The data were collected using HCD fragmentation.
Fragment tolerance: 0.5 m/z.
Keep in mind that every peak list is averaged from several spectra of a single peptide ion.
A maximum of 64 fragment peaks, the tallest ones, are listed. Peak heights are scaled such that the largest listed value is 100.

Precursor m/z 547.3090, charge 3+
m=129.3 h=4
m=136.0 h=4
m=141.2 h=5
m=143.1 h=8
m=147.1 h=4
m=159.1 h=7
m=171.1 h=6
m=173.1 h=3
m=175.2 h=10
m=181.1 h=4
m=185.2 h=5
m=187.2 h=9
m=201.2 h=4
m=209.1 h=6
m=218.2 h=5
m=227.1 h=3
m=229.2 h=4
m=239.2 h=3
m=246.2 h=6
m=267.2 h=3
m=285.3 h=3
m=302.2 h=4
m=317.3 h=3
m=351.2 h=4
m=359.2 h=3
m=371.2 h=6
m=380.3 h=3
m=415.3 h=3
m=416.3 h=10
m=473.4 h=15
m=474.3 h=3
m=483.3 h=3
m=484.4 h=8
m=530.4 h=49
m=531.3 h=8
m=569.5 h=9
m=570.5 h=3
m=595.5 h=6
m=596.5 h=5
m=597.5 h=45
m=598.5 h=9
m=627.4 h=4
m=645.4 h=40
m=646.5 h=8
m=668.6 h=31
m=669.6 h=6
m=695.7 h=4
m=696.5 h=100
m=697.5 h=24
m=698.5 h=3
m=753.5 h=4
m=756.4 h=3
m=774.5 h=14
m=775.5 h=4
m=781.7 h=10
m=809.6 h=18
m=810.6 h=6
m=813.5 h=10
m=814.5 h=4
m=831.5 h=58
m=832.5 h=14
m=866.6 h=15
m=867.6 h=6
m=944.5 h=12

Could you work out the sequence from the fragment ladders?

The 3+ precursor at m/z 547.3090 corresponds to a neutral mass of 1638.905 Da.

y series, read from the C-terminus, starting from water plus a proton (19.018):
y1 175.2: +156.2 = R
y2 246.2: +71.0 = A
y3 359.2: +113.0 = L/I
y4 416.3: +57.1 = G
y5 473.4: +57.1 = G
y6 530.4: +57.0 = G
y7 645.4: +115.0 = D
y8 774.5: +129.1 = E
y9 831.5: +57.0 = G
y10 944.5: +113.0 = L/I
Subtract the last y ion from the whole peptide (MH+): 695.4 = unidentified residues

b series | from N-terminus | start H+ (1.007):
b ion 371.2: +370.2 = unidentified residues
b ion 484.4: +113.2 = L/I
b ion 597.5: +113.1 = L/I
b ion 696.5: +99.0 = V
b ion 809.6: +113.1 = L/I
b ion 866.6: +57.0 = G

Partial sequence: <gap 370.2>LLVLGEDGGGLAR. I and L are not distinguished.

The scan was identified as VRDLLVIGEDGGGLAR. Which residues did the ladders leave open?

The gap of 370.2 is VRD, calculated 370.196.
Total: 1638.905 Da calculated, 1638.905 Da from the precursor.

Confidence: 0.99
Fragment matches: 696.5 [b6], 831.5 [y9], 530.4 [y6], 597.5 [b5], 645.4 [y7], 668.6 [a6], 697.5 [b6 isotope], 809.6 [b7], 866.6 [b8], 473.4 [y5], 832.5 [y9 isotope], 774.5 [y8], 944.5 [y10], 175.2 [y1], 781.7 [a7], 416.3 [y4], 813.5 [y9-H2O], 569.5 [a5], 598.5 [b5 isotope], 646.5 [y7 isotope], 484.4 [b4], 531.3 [y6 isotope], 246.2 [y2], 867.6 [b8 isotope], 810.6 [b7 isotope], 371.2 [b3], 775.5 [y8 isotope], 627.4 [y7-H2O], 229.2 [y2-NH3], 359.2 [y3], 239.2 [b2-NH3], 756.4 [y8-H2O], 474.3 [y5 isotope]